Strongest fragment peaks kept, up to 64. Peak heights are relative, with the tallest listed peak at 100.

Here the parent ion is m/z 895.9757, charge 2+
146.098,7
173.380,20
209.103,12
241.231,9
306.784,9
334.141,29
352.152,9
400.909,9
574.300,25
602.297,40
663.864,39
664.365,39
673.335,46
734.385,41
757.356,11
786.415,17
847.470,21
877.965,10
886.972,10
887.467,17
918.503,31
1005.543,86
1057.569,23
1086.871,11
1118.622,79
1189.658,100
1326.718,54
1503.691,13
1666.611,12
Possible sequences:
  STYLHAISALPLYGQ(deam)R (prob. 90%)
Modified residues: deamidation on Q15
Chemical formula: C82H127N21O24
Calculated monoisotopic mass: 1789.9363 Da
Error: +0.3 ppm
Organism: Ferrimicrobium acidiphilum
Observed mass: 1789.937 Da
Fragment matches: 1189.658 = y11, 1005.543 = y9, 1118.622 = y10, 1326.718 = y12, 673.335 = b6, 734.385 = y6, 602.297 = b5, 664.365 = y12^2+ M+1, 663.864 = y12^2+, 918.503 = y8, 334.141 = b3-H2O, 574.300 = a5, 1057.569 = b10, 847.470 = y7, 786.415 = b7, 887.467 = parent-NH3^2+, 209.103 = internal HA, 886.972 = parent-H2O^2+, 352.152 = b3

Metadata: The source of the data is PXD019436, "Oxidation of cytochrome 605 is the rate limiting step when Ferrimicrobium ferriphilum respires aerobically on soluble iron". The sample comes from Ferrimicrobium acidiphilum DSM 19497. Conditions of this sample: strain: DSM 19497; material: cells. The digesting enzyme was trypsin. Fragmentation: HCD; instrument: Orbitrap Fusion.